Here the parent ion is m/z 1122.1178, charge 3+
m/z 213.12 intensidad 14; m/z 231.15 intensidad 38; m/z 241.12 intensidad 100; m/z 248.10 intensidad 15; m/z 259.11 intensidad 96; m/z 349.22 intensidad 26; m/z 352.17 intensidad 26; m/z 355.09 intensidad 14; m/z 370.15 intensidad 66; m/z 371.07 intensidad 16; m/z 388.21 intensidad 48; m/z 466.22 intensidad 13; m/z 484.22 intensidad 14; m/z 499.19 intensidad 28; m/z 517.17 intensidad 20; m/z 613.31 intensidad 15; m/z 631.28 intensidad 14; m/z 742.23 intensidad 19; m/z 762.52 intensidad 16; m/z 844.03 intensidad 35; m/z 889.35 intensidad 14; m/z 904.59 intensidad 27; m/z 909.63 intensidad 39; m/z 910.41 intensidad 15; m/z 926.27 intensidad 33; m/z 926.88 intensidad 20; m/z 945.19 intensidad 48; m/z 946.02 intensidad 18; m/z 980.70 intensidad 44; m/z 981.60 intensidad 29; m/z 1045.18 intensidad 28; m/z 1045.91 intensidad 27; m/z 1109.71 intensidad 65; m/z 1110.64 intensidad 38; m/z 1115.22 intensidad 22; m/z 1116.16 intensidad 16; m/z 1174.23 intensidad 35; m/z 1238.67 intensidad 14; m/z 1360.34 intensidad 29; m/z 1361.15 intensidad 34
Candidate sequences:
- EEEEEGGEEEEEAAMYEEEMEREEITTK, probability 99%
Elemental formula: C135H206N32O64S2 | Error: +0.8 ppm | Matched intensity: 70% | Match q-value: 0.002 | Protein's organism: Homo sapiens | Observed mass: 3363.332 Da | Peptide ends: one end was not made by the enzyme
Ion assignments:
241.12 → b2-H2O
259.11 → b2
370.15 → b3-H2O
1109.71 → y18²⁺
388.21 → b3
945.19 → y15²⁺
980.70 → y16²⁺
909.63 → y14²⁺
231.15 → a2
844.03 → y13²⁺
1174.23 → y19²⁺
1360.34 → y23²⁺
1045.18 → y17²⁺
499.19 → b4-H2O
349.22 → y3
1115.22 → b19²⁺
517.17 → b4
742.23 → b7-H2O
762.52 → y12²⁺
371.07 → b3-H2O iso1
248.10 → y2
889.35 → b8
1238.67 → y20²⁺

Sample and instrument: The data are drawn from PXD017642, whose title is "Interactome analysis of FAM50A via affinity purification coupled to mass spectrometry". The sample was prepared from Homo sapiens. The study asks which proteins interact with FAM50A, a protein with missense variants in an X-linked intellectual disability syndrome, to test a role in the spliceosome. Strep/FLAG-tagged FAM50A was affinity purified from HEK-293T cells and compared with control purifications from untagged parental cells, in two independent replicate experiments. Experimental condition: strain: HEK-293T/17; material: cells, whole-cell extract; extract: streptavidin affinity purification, on-bead tryptic digest. The sample was digested using trypsin. How were the spectra acquired? On Orbitrap Fusion, using HCD. Low-resolution MS/MS; allow 0.5 m/z on fragment masses.